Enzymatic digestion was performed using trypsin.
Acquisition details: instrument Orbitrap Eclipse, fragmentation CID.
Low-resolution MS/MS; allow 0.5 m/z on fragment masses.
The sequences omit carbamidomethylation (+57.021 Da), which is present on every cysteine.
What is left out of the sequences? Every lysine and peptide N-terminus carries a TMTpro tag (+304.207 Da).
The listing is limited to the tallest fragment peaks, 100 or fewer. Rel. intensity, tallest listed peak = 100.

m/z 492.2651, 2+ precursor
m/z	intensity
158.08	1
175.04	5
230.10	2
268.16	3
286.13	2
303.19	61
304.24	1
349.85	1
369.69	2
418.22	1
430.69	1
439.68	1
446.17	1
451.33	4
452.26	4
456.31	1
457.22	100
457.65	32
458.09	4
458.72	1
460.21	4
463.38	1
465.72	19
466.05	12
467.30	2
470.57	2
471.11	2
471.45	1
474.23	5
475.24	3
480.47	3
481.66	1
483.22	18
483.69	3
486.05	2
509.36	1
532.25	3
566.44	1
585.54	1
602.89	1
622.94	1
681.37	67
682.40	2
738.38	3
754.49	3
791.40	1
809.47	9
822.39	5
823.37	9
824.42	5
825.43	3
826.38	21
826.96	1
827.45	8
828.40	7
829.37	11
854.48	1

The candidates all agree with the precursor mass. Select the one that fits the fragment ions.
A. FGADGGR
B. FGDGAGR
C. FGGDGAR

FGGDGAR, listed as C.

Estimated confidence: firm
Assignments: y1 175.04; y3 303.19; b1 452.26; y5-H2O 457.22; precursor-H2O(2+) 483.22; y6 532.25; b4 681.37; b4 13C 682.40; b5 738.38; b6 809.47